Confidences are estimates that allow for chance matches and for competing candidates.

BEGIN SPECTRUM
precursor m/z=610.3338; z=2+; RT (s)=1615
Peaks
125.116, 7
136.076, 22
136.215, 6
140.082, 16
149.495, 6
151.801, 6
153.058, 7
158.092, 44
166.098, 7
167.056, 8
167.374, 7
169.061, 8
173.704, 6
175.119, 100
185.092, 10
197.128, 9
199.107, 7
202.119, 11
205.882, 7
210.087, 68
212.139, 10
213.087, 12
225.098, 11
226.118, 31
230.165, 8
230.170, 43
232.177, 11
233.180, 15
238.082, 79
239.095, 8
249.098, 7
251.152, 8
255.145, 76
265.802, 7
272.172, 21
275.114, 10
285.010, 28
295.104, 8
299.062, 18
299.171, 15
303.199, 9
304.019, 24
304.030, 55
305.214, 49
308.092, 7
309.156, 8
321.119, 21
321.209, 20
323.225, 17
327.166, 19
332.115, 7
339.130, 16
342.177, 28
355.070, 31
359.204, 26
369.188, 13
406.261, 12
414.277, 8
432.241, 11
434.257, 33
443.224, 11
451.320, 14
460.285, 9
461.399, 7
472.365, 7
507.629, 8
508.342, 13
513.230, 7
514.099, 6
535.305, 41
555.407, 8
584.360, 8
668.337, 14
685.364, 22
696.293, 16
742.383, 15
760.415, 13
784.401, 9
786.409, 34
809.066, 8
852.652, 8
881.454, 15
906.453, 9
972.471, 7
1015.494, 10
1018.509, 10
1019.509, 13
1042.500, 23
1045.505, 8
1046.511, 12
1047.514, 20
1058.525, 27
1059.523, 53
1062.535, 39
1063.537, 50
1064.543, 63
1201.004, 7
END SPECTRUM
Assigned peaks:
- y1, 175.119
- y3, 359.204
- y6, 685.364
- y7, 786.409
- b1, 434.257
- b2, 535.305
- b4, 760.415
- y1-NH3, 158.092
- y3-NH3, 342.177
- y4-NH3, 443.224
- y6-NH3, 668.337
- a1, 406.261
- internal TPQ-H2O, 309.156
- internal TPQ, 327.166
- intact tag, 305.214
ID: (+304.21)-ETPQTPSR, probability 95%
Chemical formula: C45[13C]7H87N13[15N]2O18 | Monoisotopic mass: 1218.6529 Da | Precursor mass error: +0.1 ppm | Cleavages seen: 5 of 7 | Source protein: Serine/arginine repetitive matrix 2 (Srrm2, A0A8I6A2Y2) | Protein positions: 1427-1434

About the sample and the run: Species sampled: Rattus norvegicus. Sample details: strain: Wistar (RjHan:WI), male; material: liver; fraction: 2. Cleaved with trypsin. Setup: Q Exactive HF, HCD.